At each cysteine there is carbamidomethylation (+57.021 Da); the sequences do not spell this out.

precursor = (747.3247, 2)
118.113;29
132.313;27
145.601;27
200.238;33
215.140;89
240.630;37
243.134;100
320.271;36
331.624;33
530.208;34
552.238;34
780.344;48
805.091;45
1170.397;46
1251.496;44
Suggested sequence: IEDNNQLDM[Oxidation]EEK
Match confidence: high, 90%
Formula: C59H96N16O27S | Monoisotopic mass: 1492.6352 Da | Error: -0.2 ppm | Explained intensity: 48%
Annotation: b2+ 243.134; a2+ 215.140; y6+ 780.344; y10+ 1251.496; y4+ 552.238

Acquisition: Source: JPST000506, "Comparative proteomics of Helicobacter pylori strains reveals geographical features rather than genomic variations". Experimental condition: organism: Helicobacter pylori. enzyme=trypsin.